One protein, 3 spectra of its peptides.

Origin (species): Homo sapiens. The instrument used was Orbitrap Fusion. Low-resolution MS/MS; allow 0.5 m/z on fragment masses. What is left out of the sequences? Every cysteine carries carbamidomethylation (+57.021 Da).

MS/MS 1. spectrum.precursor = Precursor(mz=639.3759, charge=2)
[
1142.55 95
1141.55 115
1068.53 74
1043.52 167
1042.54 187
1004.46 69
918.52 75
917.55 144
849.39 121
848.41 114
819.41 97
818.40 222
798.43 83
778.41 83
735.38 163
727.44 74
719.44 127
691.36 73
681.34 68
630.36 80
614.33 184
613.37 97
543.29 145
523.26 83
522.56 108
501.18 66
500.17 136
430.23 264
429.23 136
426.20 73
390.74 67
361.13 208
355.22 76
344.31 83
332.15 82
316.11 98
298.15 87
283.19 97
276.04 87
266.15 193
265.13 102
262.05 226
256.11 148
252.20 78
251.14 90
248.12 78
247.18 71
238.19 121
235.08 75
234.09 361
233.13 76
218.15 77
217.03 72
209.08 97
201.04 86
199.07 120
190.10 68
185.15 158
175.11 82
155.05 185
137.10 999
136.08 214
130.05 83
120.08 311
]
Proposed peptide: K[+8.0142]VDEAIALFQK[+8.0142]
Reliability: near certain, 99%
Annotated peaks: 137.10 -> y_1-H2O; 120.08 -> imm F; 430.23 -> y_3; 266.15 -> y_2-NH3; 1042.54 -> y_9; 155.05 -> y_1; 614.33 -> y_5; 735.38 -> b_7; 543.29 -> y_4; 1141.55 -> y_10; 848.41 -> b_8; 265.13 -> y_2-H2O; 283.19 -> y_2; 1142.55 -> y_10 isotope; 523.26 -> a_5; 798.43 -> y_7; 630.36 -> p-H2O++; 218.15 -> b_2-H2O; 727.44 -> y_6

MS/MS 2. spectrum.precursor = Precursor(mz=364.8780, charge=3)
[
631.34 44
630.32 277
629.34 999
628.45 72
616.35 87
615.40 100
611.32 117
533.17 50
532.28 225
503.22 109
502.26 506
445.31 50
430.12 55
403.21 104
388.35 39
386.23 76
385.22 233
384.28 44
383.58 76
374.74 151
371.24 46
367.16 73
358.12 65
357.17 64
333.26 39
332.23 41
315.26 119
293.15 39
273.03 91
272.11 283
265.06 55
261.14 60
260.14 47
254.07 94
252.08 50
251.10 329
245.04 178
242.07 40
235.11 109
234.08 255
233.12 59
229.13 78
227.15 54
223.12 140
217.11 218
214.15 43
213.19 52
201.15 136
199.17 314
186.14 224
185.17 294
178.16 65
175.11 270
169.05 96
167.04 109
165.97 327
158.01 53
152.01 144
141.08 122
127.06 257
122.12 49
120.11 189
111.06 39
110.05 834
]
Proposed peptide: NVIHPFLSR[+10.0083]
Reliability: near certain, 99%
Annotated peaks: 629.34 -> y_5; 110.05 -> imm H; 185.17 -> y_1; 272.11 -> y_2; 630.32 -> y_5 isotope; 385.22 -> y_3; 532.28 -> y_4; 120.11 -> imm F; 315.26 -> y_5++; 386.23 -> y_3 isotope; 533.17 -> y_4 isotope

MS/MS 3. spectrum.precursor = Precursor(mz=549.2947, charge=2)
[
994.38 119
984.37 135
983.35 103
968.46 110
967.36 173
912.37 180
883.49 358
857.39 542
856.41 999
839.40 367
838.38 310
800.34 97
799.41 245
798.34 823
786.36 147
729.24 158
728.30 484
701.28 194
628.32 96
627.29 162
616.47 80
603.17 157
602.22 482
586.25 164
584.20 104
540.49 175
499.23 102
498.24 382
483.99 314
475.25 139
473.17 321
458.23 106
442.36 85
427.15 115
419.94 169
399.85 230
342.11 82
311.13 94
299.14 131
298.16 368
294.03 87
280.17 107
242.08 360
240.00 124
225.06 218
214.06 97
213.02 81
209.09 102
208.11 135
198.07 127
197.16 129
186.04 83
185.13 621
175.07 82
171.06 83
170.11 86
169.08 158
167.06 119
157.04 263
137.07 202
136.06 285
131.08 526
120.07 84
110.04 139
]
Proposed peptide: LQQTEAELR[+10.0083]
Reliability: near certain, 99%
Annotated peaks: 856.41 -> y_7; 185.13 -> y_1; 857.39 -> y_7 isotope; 728.30 -> y_6; 498.24 -> y_4; 298.16 -> y_2; 839.40 -> y_7-NH3; 242.08 -> b_2; 225.06 -> b_2-NH3; 540.49 -> p-H2O++; 627.29 -> y_5; 729.24 -> y_6 isotope; 984.37 -> y_8; 167.06 -> y_1-H2O; 427.15 -> y_3; 280.17 -> y_2-H2O; 499.23 -> y_4 isotope; 214.06 -> a_2; 342.11 -> a_3

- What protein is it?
  Valine--tRNA ligase (VARS1, P26640).

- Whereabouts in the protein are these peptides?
  NVIHPFLSR (563-571), LQQTEAELR (1243-1251), KVDEAIALFQK (1252-1262).

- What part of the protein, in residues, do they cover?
  2% of the sequence (29 out of 1264 residues).